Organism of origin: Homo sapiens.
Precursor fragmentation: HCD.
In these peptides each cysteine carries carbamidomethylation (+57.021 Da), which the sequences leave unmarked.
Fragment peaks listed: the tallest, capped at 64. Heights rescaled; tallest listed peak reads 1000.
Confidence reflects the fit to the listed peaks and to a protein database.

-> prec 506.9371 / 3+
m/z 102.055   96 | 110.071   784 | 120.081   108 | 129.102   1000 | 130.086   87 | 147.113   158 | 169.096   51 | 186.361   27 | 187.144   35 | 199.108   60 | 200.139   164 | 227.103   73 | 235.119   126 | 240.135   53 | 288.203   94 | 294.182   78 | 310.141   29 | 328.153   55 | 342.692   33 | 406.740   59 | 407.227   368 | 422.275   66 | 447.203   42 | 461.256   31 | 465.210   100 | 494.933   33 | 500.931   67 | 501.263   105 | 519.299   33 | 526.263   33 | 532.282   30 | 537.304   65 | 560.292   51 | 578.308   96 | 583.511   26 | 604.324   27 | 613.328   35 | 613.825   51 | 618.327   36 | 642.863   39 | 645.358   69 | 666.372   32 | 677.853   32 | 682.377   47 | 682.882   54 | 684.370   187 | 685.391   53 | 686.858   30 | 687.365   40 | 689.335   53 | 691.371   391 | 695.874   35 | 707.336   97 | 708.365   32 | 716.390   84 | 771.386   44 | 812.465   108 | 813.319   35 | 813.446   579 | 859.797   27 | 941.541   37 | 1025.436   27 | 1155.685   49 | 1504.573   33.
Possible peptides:
  HPETLEKFDKFK - 0.99
Modified residues: none | Chemical formula: C71H107N17O20 | Calculated mass: 1517.7878 Da | Share of listed intensity explained: 60% | From protein: Myoglobin (MB, P02144) | Position in protein: 37-48 | Order not fixed by the main ion series: E3-T4, L5-E6
Ions assigned:
102.055 → imm. E
110.071 → imm. H
120.081 → imm. F
129.102 → y1-H2O
130.086 → y1-NH3
147.113 → y1
199.108 → int(PE-CO)
227.103 → int(PE)
235.119 → b2
294.182 → y2
310.141 → int(PET-H2O)
328.153 → int(PET)
342.692 → y5 2+
406.740 → y6 2+
422.275 → y3
447.203 → b4-H2O
465.210 → b4
500.931 → parent-H2O 3+
501.263 → parent-NH3 3+
519.299 → y4-H2O
537.304 → y4
684.370 → y5
691.371 → y11 2+
707.336 → b6
812.465 → y6